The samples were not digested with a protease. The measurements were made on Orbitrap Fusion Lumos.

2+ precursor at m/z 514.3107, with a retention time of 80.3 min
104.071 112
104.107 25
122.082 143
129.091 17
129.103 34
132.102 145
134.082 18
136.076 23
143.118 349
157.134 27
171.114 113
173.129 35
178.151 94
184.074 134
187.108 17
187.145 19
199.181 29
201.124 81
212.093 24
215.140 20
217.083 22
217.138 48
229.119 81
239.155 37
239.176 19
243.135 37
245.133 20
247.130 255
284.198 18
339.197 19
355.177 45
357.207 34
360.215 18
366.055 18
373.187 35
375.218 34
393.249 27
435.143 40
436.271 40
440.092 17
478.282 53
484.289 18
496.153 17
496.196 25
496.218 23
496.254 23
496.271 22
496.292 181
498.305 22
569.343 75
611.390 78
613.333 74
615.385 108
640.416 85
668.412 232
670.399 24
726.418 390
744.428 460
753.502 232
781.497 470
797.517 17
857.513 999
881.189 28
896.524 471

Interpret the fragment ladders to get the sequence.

Precursor record: m/z 514.3107 | charge 2+ | neutral mass 1026.607 Da.

For the y series, read from the C-terminus and start from water plus a proton (19.018):
y1 132.102: +113.084 = L/I
y2 247.130: +115.028 = D
y3 360.215: +113.085 = L/I
y5 615.385: +255.170 = possibly R + V (order not shown)
y6 744.428: +129.043 = E
y7 857.513: +113.085 = L/I
The gap from the last y ion to the whole peptide (MH+) is 170.10, which corresponds to possibly A + V, or G + L/I (order not shown)

b ladder from the N-terminus, baseline proton = 1.007:
b2 171.114: +170.107 = possibly A + V, or G + L/I (order not shown)
b3 284.198: +113.084 = L/I
b5 569.343: +285.145 = possibly E + R, or V + W (order not shown)
b6 668.412: +99.069 = V
b7 781.497: +113.085 = L/I
b8 896.524: +115.027 = D
From the last b ion to the whole peptide (MH+ - H2O): 113.08 = L/I

Between the cleavages of b 569.343 and y 615.385, by the precursor mass: 156.11 = R

Partial sequence: [170.107 Da]LERVLDL. Leu and Ile weigh the same, so both are written L.

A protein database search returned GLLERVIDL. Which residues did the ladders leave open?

GL weighs 170.106, for the gap of 170.107.
Total: 1026.607 Da calculated, 1026.607 Da from the precursor.

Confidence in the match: 0.99
Explained peaks: 132.10 y1; 143.12 a2; 171.11 b2; 215.14 int LE-CO; 229.12 y2-H2O; 243.14 int LE; 247.13 y2; 284.20 b3; 360.22 y3; 484.29 int RVID; 498.31 int LERV; 569.34 b5; 615.39 y5; 640.42 a6; 668.41 b6; 726.42 y6-H2O; 744.43 y6; 753.50 a7; 781.50 b7; 857.51 y7; 896.52 b8